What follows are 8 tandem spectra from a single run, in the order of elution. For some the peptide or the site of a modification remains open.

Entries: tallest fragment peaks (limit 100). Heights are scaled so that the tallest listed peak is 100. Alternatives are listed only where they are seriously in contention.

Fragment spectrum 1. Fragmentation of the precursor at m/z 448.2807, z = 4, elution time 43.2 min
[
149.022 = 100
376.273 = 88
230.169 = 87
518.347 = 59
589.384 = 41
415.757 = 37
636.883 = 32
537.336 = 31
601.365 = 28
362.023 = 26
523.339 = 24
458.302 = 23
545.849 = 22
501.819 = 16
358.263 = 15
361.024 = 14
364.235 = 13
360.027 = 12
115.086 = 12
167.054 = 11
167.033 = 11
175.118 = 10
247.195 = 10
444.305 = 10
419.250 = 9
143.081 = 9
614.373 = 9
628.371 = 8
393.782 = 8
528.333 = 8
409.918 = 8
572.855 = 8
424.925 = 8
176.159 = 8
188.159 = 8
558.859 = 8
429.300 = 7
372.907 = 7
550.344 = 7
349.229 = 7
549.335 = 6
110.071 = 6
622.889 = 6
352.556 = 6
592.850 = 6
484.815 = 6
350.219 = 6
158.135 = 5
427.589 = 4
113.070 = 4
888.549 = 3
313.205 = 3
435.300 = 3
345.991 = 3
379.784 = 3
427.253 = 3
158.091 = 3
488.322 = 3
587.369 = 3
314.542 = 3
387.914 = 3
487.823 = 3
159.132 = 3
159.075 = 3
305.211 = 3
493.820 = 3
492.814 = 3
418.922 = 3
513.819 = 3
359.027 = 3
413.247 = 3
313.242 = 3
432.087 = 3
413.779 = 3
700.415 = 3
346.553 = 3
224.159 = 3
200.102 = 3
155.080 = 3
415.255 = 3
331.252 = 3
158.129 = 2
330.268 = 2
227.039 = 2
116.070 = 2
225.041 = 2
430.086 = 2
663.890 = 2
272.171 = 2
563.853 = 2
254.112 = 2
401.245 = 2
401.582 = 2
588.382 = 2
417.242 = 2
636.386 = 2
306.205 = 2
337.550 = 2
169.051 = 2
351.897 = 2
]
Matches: {"[TMT6plex]-KK[TMT6plex]AESAQAAAK[TMT6plex]": 0.90, "K[TMT6plex]K[TMT6plex]AESAQAAAK[TMT6plex]": 0.05}
The site of the modification is ambiguous.
Mods: a TMT 6/10/11-plex tag on the N-terminus, a TMT 6/10/11-plex tag on K2 and a TMT 6/10/11-plex tag on K11
Assignments (best match): 376.273 y1, 230.169 cleaved tag, 518.347 y3, 589.384 y4, 636.883 b8^2, 537.336 b6^2, 601.365 b7^2, 458.302 b4^2, 501.819 b5^2, 358.263 b1, 628.371 b8-NH3^2, 393.782 b3^2, 528.333 b6-H2O^2, 424.925 b8^3, 429.300 y2-H2O, 592.850 b7-NH3^2, 492.814 b5-H2O^2, 700.415 y5-NH3, 224.159 y2^2, 330.268 a1, 663.890 b9-NH3^2, 401.245 b7^3, 401.582 b7^3+i

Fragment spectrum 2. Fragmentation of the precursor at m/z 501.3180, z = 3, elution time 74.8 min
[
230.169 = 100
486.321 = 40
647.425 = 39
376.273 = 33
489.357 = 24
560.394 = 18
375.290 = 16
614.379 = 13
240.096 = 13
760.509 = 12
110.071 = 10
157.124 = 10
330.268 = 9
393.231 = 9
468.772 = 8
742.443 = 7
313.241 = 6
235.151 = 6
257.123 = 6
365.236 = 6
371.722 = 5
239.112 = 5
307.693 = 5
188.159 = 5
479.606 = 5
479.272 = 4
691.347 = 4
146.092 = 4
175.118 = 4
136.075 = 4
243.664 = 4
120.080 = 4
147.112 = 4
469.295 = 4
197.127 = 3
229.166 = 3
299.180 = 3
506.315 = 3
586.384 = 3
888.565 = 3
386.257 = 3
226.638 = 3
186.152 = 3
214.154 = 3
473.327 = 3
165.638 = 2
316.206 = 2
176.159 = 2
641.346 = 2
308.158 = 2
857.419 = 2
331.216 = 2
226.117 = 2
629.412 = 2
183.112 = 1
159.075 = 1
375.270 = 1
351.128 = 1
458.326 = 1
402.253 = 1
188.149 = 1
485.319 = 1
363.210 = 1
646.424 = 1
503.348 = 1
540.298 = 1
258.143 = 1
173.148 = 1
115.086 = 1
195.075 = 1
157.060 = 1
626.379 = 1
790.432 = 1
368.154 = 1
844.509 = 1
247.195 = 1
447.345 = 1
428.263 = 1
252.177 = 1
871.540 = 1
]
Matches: {"K[TMT6plex]QQQLSALK[TMT6plex]": 0.95}
Mods: a TMT 6/10/11-plex tag on K1 and a TMT 6/10/11-plex tag on K9
Assignments: 230.169 cleaved tag, 486.321 b2, 647.425 y4, 376.273 y1, 489.357 y2, 560.394 y3, 614.379 b3, 760.509 y5, 330.268 a1, 742.443 b4, 235.151 b2-NH3^2, 257.123 internal QQ, 371.722 b4^2, 307.693 b3^2, 243.664 b2^2, 469.295 b2-NH3, 299.180 b3-NH3^2, 586.384 a3, 888.565 y6, 629.412 y4-H2O, 159.075 internal SA, 458.326 a2, 363.210 b4-NH3^2, 428.263 b5^2, 871.540 y6-NH3

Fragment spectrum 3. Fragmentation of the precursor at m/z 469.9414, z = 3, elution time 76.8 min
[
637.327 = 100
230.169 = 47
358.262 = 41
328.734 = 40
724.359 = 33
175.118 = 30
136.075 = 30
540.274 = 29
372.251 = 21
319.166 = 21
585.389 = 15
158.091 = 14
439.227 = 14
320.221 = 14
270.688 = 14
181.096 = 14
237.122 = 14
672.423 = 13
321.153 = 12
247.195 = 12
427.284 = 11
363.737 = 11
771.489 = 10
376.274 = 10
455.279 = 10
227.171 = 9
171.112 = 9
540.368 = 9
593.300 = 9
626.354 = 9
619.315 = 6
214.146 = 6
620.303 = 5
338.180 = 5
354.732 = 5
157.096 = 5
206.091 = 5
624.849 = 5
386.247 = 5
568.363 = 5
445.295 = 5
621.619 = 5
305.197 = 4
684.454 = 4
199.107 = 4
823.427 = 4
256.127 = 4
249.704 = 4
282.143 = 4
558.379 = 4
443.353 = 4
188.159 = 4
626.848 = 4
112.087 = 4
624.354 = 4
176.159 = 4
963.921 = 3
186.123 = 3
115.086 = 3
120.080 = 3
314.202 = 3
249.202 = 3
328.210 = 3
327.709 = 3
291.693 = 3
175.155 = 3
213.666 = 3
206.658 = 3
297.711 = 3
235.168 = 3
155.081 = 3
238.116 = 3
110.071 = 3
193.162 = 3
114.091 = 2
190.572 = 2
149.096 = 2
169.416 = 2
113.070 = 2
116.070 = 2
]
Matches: {"[TMT6plex]-KINVSPTTYR": 0.95}
Mods: a TMT 6/10/11-plex tag on the N-terminus
Assignments: 637.327 y5, 230.169 cleaved tag, 358.262 b1, 724.359 y6, 175.118 y1, 136.075 immonium Y, 540.274 y4, 319.166 y5^2, 585.389 b3, 158.091 y1-NH3, 439.227 y3, 181.096 internal PT-H2O, 321.153 y2-NH3, 771.489 b5, 227.171 b2-H2O^2, 171.112 internal PT-CO, 619.315 y5-H2O, 620.303 y5-NH3, 338.180 y2, 386.247 b5^2, 568.363 b3-NH3, 684.454 b4, 199.107 internal PT, 823.427 y7, 443.353 a2, 112.087 immonium R-NH3

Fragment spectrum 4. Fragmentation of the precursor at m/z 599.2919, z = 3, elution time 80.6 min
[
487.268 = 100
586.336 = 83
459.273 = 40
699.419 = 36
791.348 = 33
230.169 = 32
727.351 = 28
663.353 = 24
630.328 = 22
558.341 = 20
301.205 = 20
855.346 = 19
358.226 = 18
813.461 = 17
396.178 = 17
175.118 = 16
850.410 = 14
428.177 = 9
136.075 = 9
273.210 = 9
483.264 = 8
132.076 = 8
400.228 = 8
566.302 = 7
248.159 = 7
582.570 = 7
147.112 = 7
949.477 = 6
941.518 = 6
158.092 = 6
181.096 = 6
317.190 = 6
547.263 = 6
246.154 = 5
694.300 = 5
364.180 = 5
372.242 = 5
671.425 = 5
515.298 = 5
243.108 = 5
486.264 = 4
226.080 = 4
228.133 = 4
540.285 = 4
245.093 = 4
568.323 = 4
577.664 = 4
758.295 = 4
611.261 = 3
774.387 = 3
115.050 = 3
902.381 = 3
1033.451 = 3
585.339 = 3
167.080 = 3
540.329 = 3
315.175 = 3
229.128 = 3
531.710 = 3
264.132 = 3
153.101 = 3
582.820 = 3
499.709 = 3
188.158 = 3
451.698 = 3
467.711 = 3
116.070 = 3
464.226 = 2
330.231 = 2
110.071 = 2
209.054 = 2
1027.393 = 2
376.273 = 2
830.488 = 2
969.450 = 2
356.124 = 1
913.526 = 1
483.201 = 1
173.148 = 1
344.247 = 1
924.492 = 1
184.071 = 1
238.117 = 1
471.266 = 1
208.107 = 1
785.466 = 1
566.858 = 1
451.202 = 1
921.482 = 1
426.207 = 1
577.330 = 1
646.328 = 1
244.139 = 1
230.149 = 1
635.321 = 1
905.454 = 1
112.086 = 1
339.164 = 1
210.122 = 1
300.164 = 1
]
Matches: {"[TMT6plex]-AGEVINQPM[Oxidation]M[Dioxidation]MAAR": 0.40, "[TMT6plex]-AGEVINQPM[Oxidation]MM[Dioxidation]AAR": 0.35, "[TMT6plex]-AGEVINQPMM[Dioxidation]M[Oxidation]AAR": 0.15}
The site of the modification is ambiguous.
Assignments (best match): 487.268 b3, 586.336 b4, 459.273 a3, 699.419 b5, 791.348 y7-CH4SO, 230.169 cleaved tag, 558.341 a4, 301.205 b1, 855.346 y7, 358.226 b2, 813.461 b6, 396.178 y7-CH4SO^2, 175.118 y1, 428.177 y7^2, 273.210 a1, 941.518 b7, 158.092 y1-NH3, 317.190 y3, 246.154 y2, 694.300 y6-CH4SO, 671.425 a5, 243.108 internal NQ, 228.133 internal IN, 245.093 internal PM[Oxidation], 568.323 b4-H2O, 758.295 y6, 611.261 y5, 1033.451 y9-CH4SO, 229.128 y2-NH3, 330.231 a2, 913.526 a7, 924.492 b7-NH3, 785.466 a6, 112.086 immonium R-NH3, 300.164 y3-NH3

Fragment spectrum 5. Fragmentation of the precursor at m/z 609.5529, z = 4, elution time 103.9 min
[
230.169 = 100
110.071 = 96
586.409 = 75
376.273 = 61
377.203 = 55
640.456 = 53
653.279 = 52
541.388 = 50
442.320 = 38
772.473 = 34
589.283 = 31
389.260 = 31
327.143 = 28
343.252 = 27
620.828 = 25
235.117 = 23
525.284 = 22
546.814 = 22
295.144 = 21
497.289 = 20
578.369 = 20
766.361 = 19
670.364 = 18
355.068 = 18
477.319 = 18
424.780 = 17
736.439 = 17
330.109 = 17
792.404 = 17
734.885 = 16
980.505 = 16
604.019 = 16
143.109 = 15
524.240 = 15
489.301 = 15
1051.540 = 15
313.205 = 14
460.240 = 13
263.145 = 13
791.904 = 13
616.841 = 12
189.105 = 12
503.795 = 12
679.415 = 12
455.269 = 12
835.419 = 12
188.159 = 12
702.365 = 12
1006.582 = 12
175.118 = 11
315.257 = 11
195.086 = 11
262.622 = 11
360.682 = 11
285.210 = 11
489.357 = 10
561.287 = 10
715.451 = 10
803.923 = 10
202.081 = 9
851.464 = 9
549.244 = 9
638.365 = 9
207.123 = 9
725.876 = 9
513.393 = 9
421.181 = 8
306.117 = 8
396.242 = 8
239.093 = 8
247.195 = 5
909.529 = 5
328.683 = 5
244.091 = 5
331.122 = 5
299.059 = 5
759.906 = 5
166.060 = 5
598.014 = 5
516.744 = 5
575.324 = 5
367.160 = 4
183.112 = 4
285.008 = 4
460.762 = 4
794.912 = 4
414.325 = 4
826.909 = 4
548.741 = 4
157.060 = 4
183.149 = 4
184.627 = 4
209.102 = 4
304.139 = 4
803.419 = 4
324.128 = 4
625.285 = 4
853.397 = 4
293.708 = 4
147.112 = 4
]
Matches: {"[TMT6plex]-M[Dioxidation]MELSNEVM[Oxidation]SPHGEPIK[TMT6plex]": 0.45, "[TMT6plex]-MM[Dioxidation]ELSNEVM[Oxidation]SPHGEPIK[TMT6plex]": 0.45}
The site of the modification is ambiguous.
Assignments (best match): 230.169 cleaved tag, 110.071 immonium H, 586.409 y3, 376.273 y1, 653.279 b3, 772.473 y5, 620.828 y9^2, 766.361 b4, 670.364 y10^2, 792.404 y12^2+i, 734.885 y11^2, 524.240 b2, 791.904 y12^2, 503.795 y7^2, 455.269 y6^2, 835.419 y13^2, 1006.582 y7, 489.357 y2, 715.451 y4, 638.365 y10-CH4SO^2, 725.876 y11-H2O^2, 421.181 internal PHGE, 306.117 internal HGE-H2O, 909.529 y6, 331.122 internal SNE, 759.906 y12-CH4SO^2, 826.909 y13-NH3^2, 803.419 y13-CH4SO^2, 324.128 internal HGE, 625.285 a3, 853.397 b5, 293.708 y3^2

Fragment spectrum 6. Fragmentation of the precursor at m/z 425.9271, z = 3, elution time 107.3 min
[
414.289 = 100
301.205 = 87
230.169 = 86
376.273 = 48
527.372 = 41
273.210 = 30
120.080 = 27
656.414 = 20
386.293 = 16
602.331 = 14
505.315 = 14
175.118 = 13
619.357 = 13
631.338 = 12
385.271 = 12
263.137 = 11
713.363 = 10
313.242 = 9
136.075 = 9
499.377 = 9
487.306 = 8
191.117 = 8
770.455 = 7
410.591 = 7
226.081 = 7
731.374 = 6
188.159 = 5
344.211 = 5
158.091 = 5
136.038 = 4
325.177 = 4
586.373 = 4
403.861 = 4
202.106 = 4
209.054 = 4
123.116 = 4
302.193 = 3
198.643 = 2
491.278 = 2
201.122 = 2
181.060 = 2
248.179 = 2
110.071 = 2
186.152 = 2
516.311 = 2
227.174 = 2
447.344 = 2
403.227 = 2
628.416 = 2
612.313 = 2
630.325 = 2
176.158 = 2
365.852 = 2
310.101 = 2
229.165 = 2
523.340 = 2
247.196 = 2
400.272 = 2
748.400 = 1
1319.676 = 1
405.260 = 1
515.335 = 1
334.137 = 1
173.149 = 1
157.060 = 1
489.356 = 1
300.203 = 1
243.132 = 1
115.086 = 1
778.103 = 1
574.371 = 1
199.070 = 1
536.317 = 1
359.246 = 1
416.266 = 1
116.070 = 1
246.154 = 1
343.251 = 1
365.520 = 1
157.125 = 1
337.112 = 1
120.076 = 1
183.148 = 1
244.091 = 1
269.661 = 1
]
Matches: {"[TMT6plex]-ALLENEK[TMT6plex] isolated at M+1": 0.99}
Mods: a TMT 6/10/11-plex tag on the N-terminus and a TMT 6/10/11-plex tag on K7
Assignments: 414.289 b2, 301.205 b1, 230.169 cleaved tag, 376.273 y1, 527.372 b3, 273.210 a1, 656.414 b4, 386.293 a2, 602.331 y3-NH3, 505.315 y2, 619.357 y3, 499.377 a3, 487.306 y2-H2O, 770.455 b5, 226.081 internal EN-H2O, 731.374 y4-NH3, 227.174 internal LL, 628.416 a4, 748.400 y4, 243.132 internal LE, 359.246 y1-NH3, 244.091 internal EN

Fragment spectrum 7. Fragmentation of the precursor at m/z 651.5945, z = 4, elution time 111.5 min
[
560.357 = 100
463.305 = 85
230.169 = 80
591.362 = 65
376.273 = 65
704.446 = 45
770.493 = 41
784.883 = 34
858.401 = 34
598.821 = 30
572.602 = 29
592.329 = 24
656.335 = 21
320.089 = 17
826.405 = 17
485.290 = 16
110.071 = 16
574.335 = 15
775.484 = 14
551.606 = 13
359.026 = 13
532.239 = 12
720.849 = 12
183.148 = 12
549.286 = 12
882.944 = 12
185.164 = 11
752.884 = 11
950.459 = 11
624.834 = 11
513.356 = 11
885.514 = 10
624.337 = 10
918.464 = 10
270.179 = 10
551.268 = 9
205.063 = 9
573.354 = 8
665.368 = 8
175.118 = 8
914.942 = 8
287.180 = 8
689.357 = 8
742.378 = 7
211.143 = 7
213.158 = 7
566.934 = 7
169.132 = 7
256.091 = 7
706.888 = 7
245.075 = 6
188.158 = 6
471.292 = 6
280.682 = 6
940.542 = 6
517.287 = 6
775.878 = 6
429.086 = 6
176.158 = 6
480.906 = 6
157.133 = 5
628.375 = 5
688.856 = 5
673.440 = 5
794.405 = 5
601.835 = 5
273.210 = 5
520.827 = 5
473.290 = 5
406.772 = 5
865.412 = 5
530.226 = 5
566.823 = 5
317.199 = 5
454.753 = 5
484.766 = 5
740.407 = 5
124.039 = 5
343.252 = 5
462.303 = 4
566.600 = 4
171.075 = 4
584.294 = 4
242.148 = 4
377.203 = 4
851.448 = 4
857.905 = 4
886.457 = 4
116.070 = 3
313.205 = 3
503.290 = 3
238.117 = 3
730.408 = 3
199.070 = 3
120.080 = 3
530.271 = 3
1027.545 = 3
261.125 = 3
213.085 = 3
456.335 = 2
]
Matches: {"[TMT6plex]-M[Dioxidation]SMK[TMT6plex]EVDEQM[Oxidation]LAIQSK[TMT6plex]": 0.70, "[TMT6plex]-MSM[Dioxidation]K[TMT6plex]EVDEQM[Oxidation]LAIQSK[TMT6plex]": 0.20}
The site of the modification is ambiguous.
Assignments (best match): 463.305 y2, 230.169 cleaved tag, 591.362 y3, 376.273 y1, 704.446 y4, 784.883 b9^2, 858.401 b10^2, 598.821 b6^2, 656.335 b7^2, 574.335 y3-NH3, 775.484 y5, 720.849 b8^2, 549.286 b5^2, 950.459 b12^2, 573.354 y3-H2O, 914.942 b11^2, 287.180 y3-H2O^2, 775.878 b9-H2O^2, 484.766 b4^2

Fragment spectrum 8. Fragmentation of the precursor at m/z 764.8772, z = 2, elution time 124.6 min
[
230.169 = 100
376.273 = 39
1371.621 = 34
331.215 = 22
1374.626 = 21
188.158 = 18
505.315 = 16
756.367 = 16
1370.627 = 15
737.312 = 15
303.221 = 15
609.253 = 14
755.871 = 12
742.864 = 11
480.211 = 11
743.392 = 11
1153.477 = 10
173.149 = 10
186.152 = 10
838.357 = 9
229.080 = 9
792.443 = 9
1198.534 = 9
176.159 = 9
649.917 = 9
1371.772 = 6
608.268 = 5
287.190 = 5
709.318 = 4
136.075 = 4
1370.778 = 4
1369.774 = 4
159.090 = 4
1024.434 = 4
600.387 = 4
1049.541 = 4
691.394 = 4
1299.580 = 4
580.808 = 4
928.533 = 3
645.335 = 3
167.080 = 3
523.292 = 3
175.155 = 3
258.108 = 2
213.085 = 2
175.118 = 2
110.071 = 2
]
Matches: {"[TMT6plex]-TC[Methylthio]Q[Deamidated]QTWEK[TMT6plex]": 0.55, "[TMT6plex]-TC[Methylthio]QQ[Deamidated]TWEK[TMT6plex]": 0.40}
The site of the modification is ambiguous.
Assignments (best match): 230.169 cleaved tag, 376.273 y1, 331.215 b1, 505.315 y2, 756.367 precursor-NH3^2, 737.312 b4, 303.221 a1, 609.253 b3, 755.871 precursor-H2O^2, 480.211 b2, 1153.477 b7, 838.357 b5, 792.443 y4, 1198.534 y7, 709.318 a4, 159.090 immonium W, 1024.434 b6, 1049.541 y6, 691.394 y3

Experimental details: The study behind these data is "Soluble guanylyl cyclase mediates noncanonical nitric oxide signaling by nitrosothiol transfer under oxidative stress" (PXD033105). Species listed for the study: Mus musculus and Rattus norvegicus. Proteolysis: trypsin. Spectrometer: Q Exactive HF.